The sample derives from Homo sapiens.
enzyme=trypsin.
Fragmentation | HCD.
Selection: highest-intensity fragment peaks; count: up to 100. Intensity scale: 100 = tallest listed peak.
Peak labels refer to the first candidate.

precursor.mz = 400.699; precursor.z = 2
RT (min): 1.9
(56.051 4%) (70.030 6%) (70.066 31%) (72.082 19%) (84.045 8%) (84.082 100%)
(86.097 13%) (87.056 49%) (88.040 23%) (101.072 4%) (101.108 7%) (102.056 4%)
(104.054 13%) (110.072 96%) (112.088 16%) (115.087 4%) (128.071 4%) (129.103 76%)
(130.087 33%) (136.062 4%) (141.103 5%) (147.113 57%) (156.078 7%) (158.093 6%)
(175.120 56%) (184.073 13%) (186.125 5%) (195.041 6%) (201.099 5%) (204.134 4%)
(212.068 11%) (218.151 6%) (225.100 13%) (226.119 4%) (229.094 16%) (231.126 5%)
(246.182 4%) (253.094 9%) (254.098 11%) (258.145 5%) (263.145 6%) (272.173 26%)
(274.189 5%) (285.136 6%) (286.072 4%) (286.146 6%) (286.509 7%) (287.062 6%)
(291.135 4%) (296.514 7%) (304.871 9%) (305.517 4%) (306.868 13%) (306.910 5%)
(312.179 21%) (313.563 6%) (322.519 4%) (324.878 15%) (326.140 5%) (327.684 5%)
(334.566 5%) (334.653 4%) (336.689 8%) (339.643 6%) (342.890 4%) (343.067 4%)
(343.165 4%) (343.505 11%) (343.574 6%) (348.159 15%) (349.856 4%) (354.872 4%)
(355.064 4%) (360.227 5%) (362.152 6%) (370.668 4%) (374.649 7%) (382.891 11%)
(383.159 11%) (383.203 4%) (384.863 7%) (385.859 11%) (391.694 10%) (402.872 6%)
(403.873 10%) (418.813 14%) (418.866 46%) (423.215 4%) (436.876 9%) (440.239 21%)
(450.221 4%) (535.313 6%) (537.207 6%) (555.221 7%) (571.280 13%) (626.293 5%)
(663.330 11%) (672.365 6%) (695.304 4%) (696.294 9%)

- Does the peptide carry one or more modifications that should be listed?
  Modifications to report: none.

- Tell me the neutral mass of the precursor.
  By the relation M = (m/z − 1.00728) × 2, M is 799.383 Da.

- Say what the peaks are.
  147.113	y1 +K
246.182	y2 +V
360.227	y4 +GG
663.330	y7 +SSE
225.100	b2 +HS
555.221	b6
129.103	y1-H2O
130.087	y1-NH3
537.207	b6-H2O
391.694	precursor-H2O++
343.165	EGGV internal
72.082	V immonium
84.045	E-H2O immonium
84.082	K-NH3 immonium
101.108	K immonium
102.056	E immonium
110.072	H immonium

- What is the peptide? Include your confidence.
  1. HSSEGGVK, probability 95%